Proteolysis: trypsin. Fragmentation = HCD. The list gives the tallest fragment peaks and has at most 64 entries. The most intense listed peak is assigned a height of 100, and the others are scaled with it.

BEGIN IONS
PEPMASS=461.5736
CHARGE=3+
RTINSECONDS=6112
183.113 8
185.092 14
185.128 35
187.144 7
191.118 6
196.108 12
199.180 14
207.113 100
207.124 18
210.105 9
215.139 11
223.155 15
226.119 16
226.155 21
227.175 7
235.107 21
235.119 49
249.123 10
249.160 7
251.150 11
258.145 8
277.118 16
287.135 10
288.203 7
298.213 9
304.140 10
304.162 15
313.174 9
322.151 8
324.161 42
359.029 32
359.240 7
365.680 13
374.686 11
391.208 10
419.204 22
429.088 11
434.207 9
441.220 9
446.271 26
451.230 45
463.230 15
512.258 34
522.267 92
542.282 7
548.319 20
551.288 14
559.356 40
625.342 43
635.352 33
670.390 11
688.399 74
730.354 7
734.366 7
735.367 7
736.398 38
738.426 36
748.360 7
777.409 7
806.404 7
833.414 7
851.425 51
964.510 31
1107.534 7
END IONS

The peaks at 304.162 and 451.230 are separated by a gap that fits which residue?
Delta = 147.068; match: phenylalanine (F) (residue mass 147.068).

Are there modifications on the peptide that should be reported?
No modification to report.

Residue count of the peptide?
Peptide length = 12 residues.

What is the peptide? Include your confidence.
PSPHLDTLAFER
Reliability: firm

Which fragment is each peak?
304.16 [y2] | 451.23 [y3] | 226.12 [y3 2+] | 522.27 [y4] | 635.35 [y5] | 736.40 [y6] | 851.43 [y7] | 964.51 [y8] | 551.29 [y9 2+] | 185.09 [b2] | 419.20 [b4] | 210.11 [b4 2+] | 324.16 [b6 2+] | 748.36 [b7] | 374.69 [b7 2+] | 287.14 [y2-NH3] | 434.21 [y3-NH3] | 833.41 [y7-H2O] | 542.28 [y9-H2O 2+] | 730.35 [b7-H2O] | 365.68 [b7-H2O 2+] | 391.21 [a4] | 304.14 [int SPH-H2O] | 322.15 [int SPH] | 463.23 [int PHLD]

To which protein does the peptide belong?
ADP-L-glycero-D-manno-heptose-6-epimerase (rfaD, Q8KCZ9), residues 320 to 331.

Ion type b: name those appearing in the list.
b2, b4, b6 and b7.

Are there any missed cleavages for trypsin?
It has none.